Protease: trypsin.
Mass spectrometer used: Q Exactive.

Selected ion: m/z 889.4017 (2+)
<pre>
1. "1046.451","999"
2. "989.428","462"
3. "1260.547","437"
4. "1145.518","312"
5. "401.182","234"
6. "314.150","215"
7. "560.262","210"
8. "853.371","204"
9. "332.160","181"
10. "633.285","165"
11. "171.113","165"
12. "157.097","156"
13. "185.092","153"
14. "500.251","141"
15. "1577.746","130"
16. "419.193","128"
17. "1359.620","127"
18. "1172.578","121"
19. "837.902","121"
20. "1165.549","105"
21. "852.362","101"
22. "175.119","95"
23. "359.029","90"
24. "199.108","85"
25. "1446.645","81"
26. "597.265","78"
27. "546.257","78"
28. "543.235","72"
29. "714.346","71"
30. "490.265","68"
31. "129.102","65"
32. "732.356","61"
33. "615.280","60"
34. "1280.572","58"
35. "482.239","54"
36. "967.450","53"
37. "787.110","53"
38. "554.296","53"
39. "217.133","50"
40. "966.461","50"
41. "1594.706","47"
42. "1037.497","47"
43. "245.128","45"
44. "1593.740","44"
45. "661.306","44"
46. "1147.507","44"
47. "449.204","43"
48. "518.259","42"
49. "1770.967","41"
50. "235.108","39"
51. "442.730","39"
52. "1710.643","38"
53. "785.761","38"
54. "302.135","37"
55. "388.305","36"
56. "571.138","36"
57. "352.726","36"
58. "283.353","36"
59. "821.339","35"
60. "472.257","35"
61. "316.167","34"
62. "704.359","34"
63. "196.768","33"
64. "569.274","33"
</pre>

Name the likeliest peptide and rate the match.
- SPFSVDVGPAC[Carbamidomethyl]TPGAC[Carbamidomethyl]R | 0.99

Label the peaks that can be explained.
y(10) 1046.451
y(9) 989.428
y(12) 1260.547
y(11) 1145.518
b(4)-H2O 401.182
b(3)-H2O 314.150
y(5) 560.262
b(3) 332.160
b(6) 633.285
TP-CO internal 171.113
a(2) 157.097
b(2) 185.092
b(5)-H2O 500.251
b(4) 419.193
y(13) 1359.620
y(1) 175.119
TP internal 199.108
y(14) 1446.645
PFSVD internal 546.257
y(5)-NH3 543.235
b(7)-H2O 714.346
a(5) 490.265
b(7) 732.356
b(6)-H2O 615.280
PF-CO internal 217.133
PF internal 245.128
y(6) 661.306
FSVD internal 449.204
b(5) 518.259
FS internal 235.108
SVD internal 302.135
y(7) 821.339
a(7) 704.359